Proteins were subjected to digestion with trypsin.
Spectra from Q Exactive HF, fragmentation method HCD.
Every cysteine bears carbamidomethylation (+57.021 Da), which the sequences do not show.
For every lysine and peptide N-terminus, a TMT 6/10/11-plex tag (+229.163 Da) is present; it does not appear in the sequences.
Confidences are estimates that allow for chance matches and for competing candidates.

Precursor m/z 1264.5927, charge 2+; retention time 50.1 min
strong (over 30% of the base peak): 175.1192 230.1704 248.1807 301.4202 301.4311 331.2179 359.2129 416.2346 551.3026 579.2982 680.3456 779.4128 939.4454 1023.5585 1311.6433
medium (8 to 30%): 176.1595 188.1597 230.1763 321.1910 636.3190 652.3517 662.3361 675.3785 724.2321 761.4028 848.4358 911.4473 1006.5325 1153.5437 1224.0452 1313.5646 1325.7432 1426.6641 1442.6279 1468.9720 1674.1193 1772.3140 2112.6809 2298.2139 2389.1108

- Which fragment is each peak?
  175.1192 is y1, 675.3785 is y6, 359.2129 is b1, 416.2346 is b2, 579.2982 is b3, 680.3456 is b4, 779.4128 is b5, 939.4454 is b6, 1153.5437 is b8, 1313.5646 is b9, 1023.5585 is y10-CH4SO, 1311.6433 is y12-CH4SO, 662.3361 is b4-H2O, 761.4028 is b5-H2O, 331.2179 is a1, 551.3026 is a3, 652.3517 is a4, 911.4473 is a6, 230.1704 is cleaved tag

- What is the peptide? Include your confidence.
  EGYTVCVDCQPPAM[+15.9949]NSVSLR
P(correct): 99%

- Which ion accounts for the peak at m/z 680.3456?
  What appears at m/z 680.3456 is b4, namely the first 4 residues (EGYT), charge 1+.

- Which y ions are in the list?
  y1 and y6.

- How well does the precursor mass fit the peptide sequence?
  The calculated m/z equals 1264.5927; accordingly, the error equals 0.0 ppm.